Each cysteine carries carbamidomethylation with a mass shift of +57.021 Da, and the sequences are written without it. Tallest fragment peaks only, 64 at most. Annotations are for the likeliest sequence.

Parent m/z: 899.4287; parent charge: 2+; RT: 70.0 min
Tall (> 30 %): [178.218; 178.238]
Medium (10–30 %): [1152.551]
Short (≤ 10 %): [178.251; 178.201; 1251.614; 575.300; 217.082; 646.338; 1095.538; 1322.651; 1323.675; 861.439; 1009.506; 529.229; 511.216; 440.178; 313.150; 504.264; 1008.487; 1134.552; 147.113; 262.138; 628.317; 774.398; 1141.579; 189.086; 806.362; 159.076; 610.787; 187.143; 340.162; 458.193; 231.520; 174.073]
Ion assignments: 147.113 = y1+ +K; 262.138 = y2+ +D; 504.264 = y4+ +LE; 575.300 = y5+ +A; 646.338 = y6+ +A; 774.398 = y7+ +Q; 861.439 = y8+ +S; 1008.487 = y9+ +F; 1095.538 = y10+ +S; 1152.551 = y11+ +G; 1251.614 = y12+ +V; 1322.651 = y13+ +A; 217.082 = b2+ +SE; 1134.552 = y11-H2O+; 458.193 = b5-H2O+; 529.229 = b6-H2O+; 189.086 = a2+
Possible identities: {"SETGTAVGSFSQAALEDK": 0.99}
Modified residues: none
Calculated monoisotopic mass: 1796.8428 Da
Bonds covered: 13 of 17
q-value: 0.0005
Precursor neutral mass: 1796.843 Da
Order taken from the database: S1-E2, T3-T5, L15-E16

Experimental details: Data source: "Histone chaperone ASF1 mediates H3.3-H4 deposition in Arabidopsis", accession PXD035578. Organism of origin: Arabidopsis thaliana. The sample: strain: Col-0; method: IP-MS, 140 min gradient, Orbitrap. Digestion was done with trypsin. MS/MS fragmentation: HCD.